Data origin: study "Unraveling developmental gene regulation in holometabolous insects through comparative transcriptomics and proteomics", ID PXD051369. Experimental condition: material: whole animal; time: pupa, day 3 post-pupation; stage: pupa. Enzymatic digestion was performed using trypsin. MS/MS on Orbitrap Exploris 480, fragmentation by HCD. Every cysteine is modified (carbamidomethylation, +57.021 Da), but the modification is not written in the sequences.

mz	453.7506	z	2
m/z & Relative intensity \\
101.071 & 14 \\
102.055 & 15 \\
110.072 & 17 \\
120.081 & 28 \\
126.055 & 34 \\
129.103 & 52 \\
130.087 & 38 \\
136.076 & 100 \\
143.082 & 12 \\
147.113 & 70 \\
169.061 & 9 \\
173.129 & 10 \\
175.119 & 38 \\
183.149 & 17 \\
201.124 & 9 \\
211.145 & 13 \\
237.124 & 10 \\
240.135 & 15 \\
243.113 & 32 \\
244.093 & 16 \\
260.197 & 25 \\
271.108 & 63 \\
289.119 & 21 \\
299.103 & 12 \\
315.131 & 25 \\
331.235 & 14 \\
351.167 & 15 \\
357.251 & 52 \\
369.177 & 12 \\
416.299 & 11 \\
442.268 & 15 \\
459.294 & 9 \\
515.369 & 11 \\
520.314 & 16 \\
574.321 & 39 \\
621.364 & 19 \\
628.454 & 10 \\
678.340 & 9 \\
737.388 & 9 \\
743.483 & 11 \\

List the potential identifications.
EGVTYPIK
Assignment confidence: 99%

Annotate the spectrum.
147.113: y1, 260.197: y2, 357.251: y3, 520.314: y4, 621.364: y5, 129.103: y1-H2O, 130.087: y1-NH3, 169.061: b2-H2O, 369.177: b4-H2O, 102.055: a1, 136.076: imm Y

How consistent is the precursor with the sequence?
theoretical_mz=453.7502; error=+0.9 ppm.

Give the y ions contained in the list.
y1, y2, y3, y4 and y5.